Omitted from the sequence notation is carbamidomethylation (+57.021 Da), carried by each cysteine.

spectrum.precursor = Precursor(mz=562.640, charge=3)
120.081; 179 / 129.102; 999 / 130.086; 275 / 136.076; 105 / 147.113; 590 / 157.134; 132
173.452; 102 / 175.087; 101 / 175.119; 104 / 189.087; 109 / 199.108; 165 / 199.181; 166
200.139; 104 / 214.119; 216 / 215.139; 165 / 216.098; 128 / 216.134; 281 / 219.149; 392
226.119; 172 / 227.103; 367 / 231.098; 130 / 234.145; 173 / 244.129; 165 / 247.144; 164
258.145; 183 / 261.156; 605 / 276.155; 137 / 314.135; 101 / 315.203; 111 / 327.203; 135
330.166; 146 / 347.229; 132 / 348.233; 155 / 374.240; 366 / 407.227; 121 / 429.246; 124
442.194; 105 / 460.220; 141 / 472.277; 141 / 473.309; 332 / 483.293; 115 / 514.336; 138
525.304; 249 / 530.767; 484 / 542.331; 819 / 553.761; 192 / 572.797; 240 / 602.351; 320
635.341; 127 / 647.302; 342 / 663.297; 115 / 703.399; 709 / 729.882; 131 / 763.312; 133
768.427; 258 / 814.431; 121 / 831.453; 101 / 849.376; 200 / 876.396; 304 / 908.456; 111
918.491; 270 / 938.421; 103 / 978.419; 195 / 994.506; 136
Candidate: SKVNLPESQTEVINK, 99%
Molecular formula: C72H124N20O26
Calculated mass: 1684.8996 Da
Share of listed intensity explained: 60%
Bonds covered: 12 of 14
Measured neutral mass: 1684.898 Da
Order not shown by the fragments: S1-K2, P6-E7
Peaks accounted for:
129.102,y1-H2O
130.086,y1-NH3
147.113,y1
199.108,b2-NH3
214.119,internal VN
216.098,internal SQ
216.134,b2
227.103,internal PE
231.098,internal TE
244.129,y2-NH3
261.156,y2
314.135,internal PES
315.203,b3
327.203,internal VNL
330.166,internal TEV
374.240,y3
407.227,y7-H2O++
429.246,b4
442.194,internal PESQ
473.309,y4
514.336,a5
525.304,b5-NH3
542.331,b5
572.797,y10++
602.351,y5
703.399,y6
768.427,b7
814.431,y7-NH3
831.453,y7
918.491,y8

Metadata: The study covers Sulfurospirillum multivorans and Sulfurospirillum cavolei NBRC 109482. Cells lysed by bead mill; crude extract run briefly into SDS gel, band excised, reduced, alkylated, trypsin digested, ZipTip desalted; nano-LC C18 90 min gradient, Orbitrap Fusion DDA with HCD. The sample: material: cells; extract: crude extract, short SDS gel cleanup. The digest was prepared with trypsin. Spectra from Orbitrap Fusion, fragmentation method HCD.